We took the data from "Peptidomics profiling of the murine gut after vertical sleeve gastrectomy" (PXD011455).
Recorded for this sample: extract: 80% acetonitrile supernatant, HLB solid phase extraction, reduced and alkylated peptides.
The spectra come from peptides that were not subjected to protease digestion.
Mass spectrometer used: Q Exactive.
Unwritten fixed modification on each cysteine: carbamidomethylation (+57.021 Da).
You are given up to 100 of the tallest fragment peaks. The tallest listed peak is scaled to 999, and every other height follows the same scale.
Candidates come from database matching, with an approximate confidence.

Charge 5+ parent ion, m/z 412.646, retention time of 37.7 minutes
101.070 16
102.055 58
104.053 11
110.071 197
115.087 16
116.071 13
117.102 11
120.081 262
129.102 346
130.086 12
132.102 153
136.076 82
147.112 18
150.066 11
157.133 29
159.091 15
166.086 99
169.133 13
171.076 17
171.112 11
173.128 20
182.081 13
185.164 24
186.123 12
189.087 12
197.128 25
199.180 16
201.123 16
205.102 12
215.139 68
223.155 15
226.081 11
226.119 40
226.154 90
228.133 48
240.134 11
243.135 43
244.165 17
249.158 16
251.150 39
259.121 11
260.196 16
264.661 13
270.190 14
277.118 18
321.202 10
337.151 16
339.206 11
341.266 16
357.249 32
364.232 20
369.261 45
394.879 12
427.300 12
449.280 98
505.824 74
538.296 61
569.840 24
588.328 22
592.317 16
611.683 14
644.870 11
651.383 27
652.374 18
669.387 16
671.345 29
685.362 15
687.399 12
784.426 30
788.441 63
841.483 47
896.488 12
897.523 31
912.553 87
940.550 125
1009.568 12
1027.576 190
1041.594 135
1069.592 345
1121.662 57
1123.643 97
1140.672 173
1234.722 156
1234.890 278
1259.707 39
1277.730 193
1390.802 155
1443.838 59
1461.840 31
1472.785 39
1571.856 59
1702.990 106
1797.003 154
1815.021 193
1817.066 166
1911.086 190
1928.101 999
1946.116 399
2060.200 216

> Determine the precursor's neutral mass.
2058.194 Da, calculated as (m/z − 1.00728) × 5.

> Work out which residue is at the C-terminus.
Leucine or isoleucine, symbol L/I.

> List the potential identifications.
LENKAILHLGKDRDVPKL, probability 99%

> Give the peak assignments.
102.055 Imm-E; 110.071 Imm-H; 132.102 y1+; 169.133 int VP-CO; 171.112 int LG; 186.123 int GK; 197.128 int VP; 215.139 a2+; 223.155 int LH-CO; 226.154 int PK; 243.135 b2+; 251.150 int LH; 260.196 y2+; 357.249 y3+; 364.232 y6++; 538.296 b5-H2O+; 651.383 b6-H2O+; 652.374 b6-NH3+; 669.387 b6+; 687.399 y12-NH3++; 1009.568 y9-H2O+; 1027.576 y9+; 1123.643 y10-NH3+; 1140.672 y10+; 1259.707 y11-H2O+; 1277.730 y11+; 1390.802 y12+; 1817.066 y16+; 1911.086 b17-NH3+; 1928.101 b17+; 1946.116 y17+

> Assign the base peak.
m/z 1928.101 is b17+: the first 17 residues (LENKAILHLGKDRDVPK), charge 1+.

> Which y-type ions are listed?
y1, y2, y3, y6, y9, y10, y11, y12, y16 and y17.

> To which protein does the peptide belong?
Protein HTATIP2 (Htatip2, Q9Z2G9), residues 225 to 242.